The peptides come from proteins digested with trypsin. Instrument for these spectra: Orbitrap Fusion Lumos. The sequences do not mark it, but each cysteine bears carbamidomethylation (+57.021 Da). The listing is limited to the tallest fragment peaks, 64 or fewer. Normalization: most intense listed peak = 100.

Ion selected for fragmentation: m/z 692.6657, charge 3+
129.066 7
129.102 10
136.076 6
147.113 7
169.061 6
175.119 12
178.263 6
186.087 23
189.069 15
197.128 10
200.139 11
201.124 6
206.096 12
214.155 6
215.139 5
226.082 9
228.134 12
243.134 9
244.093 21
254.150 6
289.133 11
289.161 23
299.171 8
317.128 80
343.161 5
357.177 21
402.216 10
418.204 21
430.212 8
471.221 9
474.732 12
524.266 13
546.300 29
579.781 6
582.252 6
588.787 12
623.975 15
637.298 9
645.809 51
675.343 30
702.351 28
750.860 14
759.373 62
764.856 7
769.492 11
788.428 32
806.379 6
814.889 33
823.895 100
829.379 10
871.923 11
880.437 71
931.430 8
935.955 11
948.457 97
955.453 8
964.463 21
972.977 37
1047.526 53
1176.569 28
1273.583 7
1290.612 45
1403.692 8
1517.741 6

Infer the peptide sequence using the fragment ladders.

The precursor ion at m/z 692.6657 carries charge 3+, so its neutral mass is 2074.975 Da.

The y series is read from the C-terminus and starts from water plus a proton (19.018):
y1 175.119: +156.101 = R
y2 289.161: +114.042 = N
y3 418.204: +129.043 = E
y4 546.300: +128.096 = K
y5 675.343: +129.043 = E
y6 788.428: +113.085 = L/I
y7 948.457: +160.029 = C(+57.02)
y8 1047.526: +99.069 = V
y9 1176.569: +129.043 = E
y10 1290.612: +114.043 = N
y11 1403.692: +113.080 = L/I
y12 1517.741: +114.049 = N
Step from the last y ion to MH+: 558.24 = a stretch that the mass alone does not identify

b ladder, starting at 1.007 for a proton, read from the N-terminus:
b2 189.069: +188.062 = a gap that may be G + M, or S + T (this step gives no order)
b3 317.128: +128.059 = Q
b4 430.212: +113.084 = L/I

Given the precursor mass, the b ion at 430.212 and the y ion at 1517.741 break bonds that are 129.04 apart: E

These singly charged ions give only part of the sequence: [188.062 Da]QLENLNEVCLEKENR. Mass does not tell L from I, so L stands for either.

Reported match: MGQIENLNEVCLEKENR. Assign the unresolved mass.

188.062 Da is MG, whose residues add up to 188.062.
The whole peptide comes to 2074.978 Da, against 2074.975 measured.

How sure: high
Peak annotations: 823.895 -> y13^2, 948.457 -> y7, 317.128 -> b3, 880.437 -> y14^2, 759.373 -> y12^2, 1047.526 -> y8, 645.809 -> y10^2, 1290.612 -> y10, 972.977 -> y16^2, 814.889 -> y13-18^2, 788.428 -> y6, 675.343 -> y5, 546.300 -> y4, 1176.569 -> y9, 702.351 -> y11^2, 186.087 -> int GQ, 289.161 -> y2, 964.463 -> y16-17^2, 244.093 -> int EN, 418.204 -> y3, 357.177 -> int IEN, 189.069 -> b2, 750.860 -> y12-17^2, 524.266 -> y8^2, 474.732 -> y7^2, 228.134 -> int NL, 588.787 -> y9^2, 175.119 -> y1, 289.133 -> a3, 200.139 -> int NL-28, 871.923 -> y14-17^2, 935.955 -> y15-17^2, 402.216 -> a4, 243.134 -> int IE, 637.298 -> y10-17^2, 471.221 -> int ENLN, 226.082 -> int EN-18, 1403.692 -> y11, 931.430 -> y7-17, 430.212 -> b4, 299.171 -> int GQI, 1273.583 -> y10-17, 579.781 -> y9-18^2, 1517.741 -> y12, 215.139 -> int IE-28, 343.161 -> int NEV